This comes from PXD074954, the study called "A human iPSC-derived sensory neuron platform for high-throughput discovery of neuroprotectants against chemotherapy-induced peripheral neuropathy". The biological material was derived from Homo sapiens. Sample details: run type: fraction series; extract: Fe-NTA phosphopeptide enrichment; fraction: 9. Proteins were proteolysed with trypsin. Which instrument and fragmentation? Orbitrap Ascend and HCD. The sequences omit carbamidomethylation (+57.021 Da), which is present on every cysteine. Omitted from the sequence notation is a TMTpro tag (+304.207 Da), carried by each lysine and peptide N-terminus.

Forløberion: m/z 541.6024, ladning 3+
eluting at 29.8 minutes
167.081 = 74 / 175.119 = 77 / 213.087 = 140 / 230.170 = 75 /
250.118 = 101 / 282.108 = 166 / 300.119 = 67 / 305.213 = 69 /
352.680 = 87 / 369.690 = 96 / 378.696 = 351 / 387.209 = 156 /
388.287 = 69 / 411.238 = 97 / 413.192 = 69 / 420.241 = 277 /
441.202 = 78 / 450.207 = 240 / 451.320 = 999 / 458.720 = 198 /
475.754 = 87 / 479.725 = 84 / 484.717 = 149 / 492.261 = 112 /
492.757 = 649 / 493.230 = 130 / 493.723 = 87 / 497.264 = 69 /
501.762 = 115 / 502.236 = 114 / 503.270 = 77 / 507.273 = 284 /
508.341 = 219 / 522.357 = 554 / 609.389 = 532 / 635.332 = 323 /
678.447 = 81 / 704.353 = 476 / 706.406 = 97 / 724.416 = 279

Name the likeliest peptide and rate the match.
DSQS[+79.9663]PDSAK
Certainty: 99%

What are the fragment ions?
213.087  PD internal
282.108  PDS-H2O internal
300.119  PDS internal
305.213  whole tag
411.238  y5++
420.241  b1
451.320  y1
507.273  b2
522.357  y2
609.389  y3
635.332  b3
704.353  b4-H3PO4
706.406  y4-H2O
724.416  y4